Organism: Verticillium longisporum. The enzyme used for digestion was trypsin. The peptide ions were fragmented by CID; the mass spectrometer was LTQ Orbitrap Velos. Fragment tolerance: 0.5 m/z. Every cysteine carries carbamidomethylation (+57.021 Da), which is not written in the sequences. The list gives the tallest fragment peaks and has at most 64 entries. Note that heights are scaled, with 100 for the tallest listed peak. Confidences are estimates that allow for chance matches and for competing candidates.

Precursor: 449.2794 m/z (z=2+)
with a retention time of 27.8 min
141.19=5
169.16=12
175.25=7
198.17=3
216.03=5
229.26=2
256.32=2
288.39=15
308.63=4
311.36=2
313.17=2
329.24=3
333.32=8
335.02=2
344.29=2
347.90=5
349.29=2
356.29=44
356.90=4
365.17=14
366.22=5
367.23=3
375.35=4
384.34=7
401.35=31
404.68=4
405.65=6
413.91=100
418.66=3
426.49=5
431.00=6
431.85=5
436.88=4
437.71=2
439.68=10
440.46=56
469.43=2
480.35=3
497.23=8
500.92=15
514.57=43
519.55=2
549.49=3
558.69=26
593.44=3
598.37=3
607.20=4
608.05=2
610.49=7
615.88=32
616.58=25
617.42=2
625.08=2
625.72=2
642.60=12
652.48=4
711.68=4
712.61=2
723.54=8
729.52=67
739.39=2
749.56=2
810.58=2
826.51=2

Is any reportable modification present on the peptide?
No, none to report.

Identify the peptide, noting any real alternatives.
APSQILLR [almost certain]

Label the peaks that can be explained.
175.25  y1 +R
288.39  y2 +L
401.35  y3 +L
514.57  y4 +I
642.60  y5 +Q
729.52  y6 +S
365.17  y6²⁺
413.91  y7²⁺ +P
169.16  b2 +AP
256.32  b3 +S
497.23  b5 +QI
610.49  b6 +L
723.54  b7 +L
711.68  y6-H2O
480.35  b5-NH3
593.44  b6-NH3
141.19  a2
440.46  precursor-H2O²⁺

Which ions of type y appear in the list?
y1, y2, y3, y4, y5, y6 and y7.

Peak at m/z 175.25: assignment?
It is y1 at m/z 175.25: the last residue (R), charge 1+.

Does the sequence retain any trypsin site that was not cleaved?
No missed sites.

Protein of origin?
NADP-dependent oxidoreductase domain-containing protein (HYQ45_012185, A0A8I3AKN4), residues 254 to 261; the same sequence is also encoded elsewhere (other genes: 4).